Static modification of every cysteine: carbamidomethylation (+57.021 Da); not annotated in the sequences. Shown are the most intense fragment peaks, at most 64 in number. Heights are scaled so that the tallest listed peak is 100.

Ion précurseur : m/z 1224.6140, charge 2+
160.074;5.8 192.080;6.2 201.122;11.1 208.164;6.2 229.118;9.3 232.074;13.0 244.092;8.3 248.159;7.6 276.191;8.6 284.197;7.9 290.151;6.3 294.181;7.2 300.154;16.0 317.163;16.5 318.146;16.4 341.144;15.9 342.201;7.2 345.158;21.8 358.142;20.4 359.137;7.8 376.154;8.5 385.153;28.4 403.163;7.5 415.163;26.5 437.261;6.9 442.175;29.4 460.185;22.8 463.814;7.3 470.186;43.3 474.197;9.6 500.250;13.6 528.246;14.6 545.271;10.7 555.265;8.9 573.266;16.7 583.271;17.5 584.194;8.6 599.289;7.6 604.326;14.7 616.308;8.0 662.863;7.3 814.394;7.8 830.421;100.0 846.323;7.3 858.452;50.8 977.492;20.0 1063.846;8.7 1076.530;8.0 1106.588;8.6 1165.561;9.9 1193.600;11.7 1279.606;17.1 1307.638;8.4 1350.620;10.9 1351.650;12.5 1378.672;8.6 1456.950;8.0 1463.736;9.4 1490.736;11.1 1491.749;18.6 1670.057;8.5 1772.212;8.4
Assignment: [Carbamyl]-EVMGILADLLANSTFPENELTK
Estimated confidence: very low
Assignments:
y2+: 248.159
int. GIL: 284.197
int. LAD: 300.154
int. PEN: 341.144
int. DLL: 342.201
b3-H2O+: 385.153
b3+: 403.163
b4-H2O+: 442.175
b4+: 460.185
int. PENE: 470.186
a5+: 545.271
b5-H2O+: 555.265
b5+: 573.266
int. PENEL: 583.271
y5+: 604.326
y7+: 830.421
y8+: 977.492
y10+: 1165.561
y11+: 1279.606
y13+: 1463.736

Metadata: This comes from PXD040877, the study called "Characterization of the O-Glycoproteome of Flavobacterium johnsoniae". The biological material was derived from Flavobacterium johnsoniae UW101. Sample details: strain: UW101; material: soluble fraction; extract: SDS-PAGE gel bands, trypsin digest. Protein cleavage by trypsin. Data were collected on Orbitrap Fusion Lumos.